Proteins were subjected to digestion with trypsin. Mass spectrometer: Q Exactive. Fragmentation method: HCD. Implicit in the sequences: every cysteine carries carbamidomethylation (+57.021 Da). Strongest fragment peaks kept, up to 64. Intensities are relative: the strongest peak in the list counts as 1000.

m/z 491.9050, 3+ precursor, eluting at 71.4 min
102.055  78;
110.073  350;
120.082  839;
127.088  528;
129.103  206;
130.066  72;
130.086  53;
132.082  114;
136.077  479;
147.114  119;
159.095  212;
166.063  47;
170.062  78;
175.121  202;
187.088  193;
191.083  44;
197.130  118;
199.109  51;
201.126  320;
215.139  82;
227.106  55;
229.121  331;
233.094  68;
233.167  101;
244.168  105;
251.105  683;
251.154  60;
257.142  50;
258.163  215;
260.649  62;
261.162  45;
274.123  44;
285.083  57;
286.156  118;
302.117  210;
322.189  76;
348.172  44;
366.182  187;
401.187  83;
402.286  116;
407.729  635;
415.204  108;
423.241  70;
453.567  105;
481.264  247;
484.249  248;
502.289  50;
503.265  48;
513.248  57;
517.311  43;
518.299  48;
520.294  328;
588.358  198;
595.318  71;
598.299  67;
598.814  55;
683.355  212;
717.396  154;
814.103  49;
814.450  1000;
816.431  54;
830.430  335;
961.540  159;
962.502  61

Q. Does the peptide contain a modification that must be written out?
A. No, none to report.

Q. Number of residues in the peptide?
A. The peptide has 11 residues.

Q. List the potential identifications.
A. {"DYDIHFYPTFR": "high, 99%"}

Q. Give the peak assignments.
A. immonium F (120.082) | a2 (251.105) | immonium Y (136.077) | immonium H (110.073) | y6 (830.430) | y4 (520.294) | y7++ (484.249) | y5 (683.355) | y1 (175.121) | internal DIH (366.182) | y2 (322.189) | y3 (423.241) | y9++ (598.299) | y4++ (260.649) | internal DIHF (513.248) | y4-H2O (502.289) | y4-NH3 (503.265)

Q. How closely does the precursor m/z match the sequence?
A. The expected m/z is 491.8981, making the error +14.0 ppm.

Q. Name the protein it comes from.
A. Sulfhydryl oxidase 2 (QSOX2, Q6ZRP7), residues 133 to 143.

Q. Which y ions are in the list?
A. y1, y2, y3, y4, y5, y6, y7 and y9.